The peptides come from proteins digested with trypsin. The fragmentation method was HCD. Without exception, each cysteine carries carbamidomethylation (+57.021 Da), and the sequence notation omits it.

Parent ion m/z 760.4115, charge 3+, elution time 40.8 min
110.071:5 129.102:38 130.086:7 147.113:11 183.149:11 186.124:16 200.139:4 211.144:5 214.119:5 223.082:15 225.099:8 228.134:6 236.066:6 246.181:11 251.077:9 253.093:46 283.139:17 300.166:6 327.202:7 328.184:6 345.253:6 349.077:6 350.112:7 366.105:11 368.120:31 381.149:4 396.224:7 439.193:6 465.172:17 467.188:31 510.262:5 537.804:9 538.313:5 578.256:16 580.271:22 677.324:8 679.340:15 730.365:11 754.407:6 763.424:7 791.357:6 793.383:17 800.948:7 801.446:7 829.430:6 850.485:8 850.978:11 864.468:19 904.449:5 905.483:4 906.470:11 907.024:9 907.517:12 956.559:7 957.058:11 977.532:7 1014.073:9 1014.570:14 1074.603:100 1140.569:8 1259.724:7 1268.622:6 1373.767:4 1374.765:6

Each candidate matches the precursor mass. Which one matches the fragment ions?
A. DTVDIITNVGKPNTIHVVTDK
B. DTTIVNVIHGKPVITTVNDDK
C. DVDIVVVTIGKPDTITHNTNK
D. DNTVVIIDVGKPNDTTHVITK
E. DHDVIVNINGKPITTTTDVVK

Choice E, DHDVIVNINGKPITTTTDVVK. Number of matched b and y ions: 1 for A, 2 for B, 2 for C, 1 for D and 21 for E.

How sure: almost certain, 99%
Peak labels: 110.071 -> imm(H) | 129.102 -> y1-H2O | 130.086 -> y1-NH3 | 147.113 -> y1 | 183.149 -> int. PI-CO | 186.124 -> int. GK | 200.139 -> int. NI-CO | 211.144 -> int. PI | 214.119 -> int. VN | 225.099 -> a2 | 228.134 -> int. NI | 246.181 -> y2 | 253.093 -> b2 | 300.166 -> int. NGK | 327.202 -> int. IVN | 328.184 -> int. DVI | 345.253 -> y3 | 350.112 -> b3-H2O | 368.120 -> b3 | 439.193 -> a4 | 467.188 -> b4 | 537.804 -> y10²⁺ | 580.271 -> b5 | 679.340 -> b6 | 754.407 -> precursor-H2O³⁺ | 763.424 -> y7 | 793.383 -> b7 | 800.948 -> y15²⁺ | 801.446 -> y15²⁺ 13C | 850.485 -> y16²⁺ | 864.468 -> y8 | 906.470 -> b8 | 907.024 -> y17²⁺ | 956.559 -> y18²⁺ | 957.058 -> y18²⁺ 13C | 1014.073 -> y19²⁺ | 1014.570 -> y19²⁺ 13C | 1074.603 -> y10 | 1259.724 -> y12 | 1373.767 -> y13 | 1374.765 -> y13 13C